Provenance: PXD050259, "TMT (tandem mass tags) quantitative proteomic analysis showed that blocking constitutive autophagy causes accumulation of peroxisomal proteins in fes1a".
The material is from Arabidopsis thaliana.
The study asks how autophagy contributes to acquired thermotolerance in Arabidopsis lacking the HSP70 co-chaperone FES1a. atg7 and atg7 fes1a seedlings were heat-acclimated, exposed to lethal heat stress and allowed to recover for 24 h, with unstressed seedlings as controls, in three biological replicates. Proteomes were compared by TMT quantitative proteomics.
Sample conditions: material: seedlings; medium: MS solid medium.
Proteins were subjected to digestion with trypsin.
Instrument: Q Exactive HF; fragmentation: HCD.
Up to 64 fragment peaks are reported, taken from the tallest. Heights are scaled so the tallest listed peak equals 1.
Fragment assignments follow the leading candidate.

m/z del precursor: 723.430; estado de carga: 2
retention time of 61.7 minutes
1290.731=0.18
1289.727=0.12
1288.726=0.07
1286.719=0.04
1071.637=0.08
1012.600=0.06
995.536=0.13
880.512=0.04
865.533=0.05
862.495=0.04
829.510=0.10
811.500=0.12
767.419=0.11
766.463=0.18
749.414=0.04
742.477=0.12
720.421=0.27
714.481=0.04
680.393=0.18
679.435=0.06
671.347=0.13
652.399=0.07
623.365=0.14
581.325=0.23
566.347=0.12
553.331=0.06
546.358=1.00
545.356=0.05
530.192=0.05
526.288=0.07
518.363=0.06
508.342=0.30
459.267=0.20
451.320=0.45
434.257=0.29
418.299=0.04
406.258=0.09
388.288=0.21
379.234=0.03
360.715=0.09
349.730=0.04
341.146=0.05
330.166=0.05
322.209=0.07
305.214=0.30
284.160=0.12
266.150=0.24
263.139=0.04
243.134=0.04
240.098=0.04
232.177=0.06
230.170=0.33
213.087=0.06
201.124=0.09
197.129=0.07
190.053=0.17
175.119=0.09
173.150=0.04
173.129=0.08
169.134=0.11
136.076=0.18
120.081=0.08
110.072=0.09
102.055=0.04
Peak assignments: 451.320 is y1, 566.347 is y2, 679.435 is y3, 766.463 is y4, 865.533 is y5, 1012.600 is y6, 434.257 is b1, 581.325 is b2, 680.393 is b3, 767.419 is b4, 880.512 is b5, 995.536 is b6, 749.414 is b4-H2O, 862.495 is b5-H2O, 406.258 is a1, 553.331 is a2, 652.399 is a3, 102.055 is imm E, 120.081 is imm F, 305.214 is intact tag
Top hit: [+304.2071]-EFVSLDK[+304.2071]
Assignment confidence: 0.99
Modifications: a TMTpro tag on the N-terminus and a TMTpro tag on K7; Molecular formula: C54[13C]14H110N10[15N]4O19; Share of listed intensity explained: 32%; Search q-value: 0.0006; Precursor neutral mass: 1444.845 Da; Stretches of unproven order: none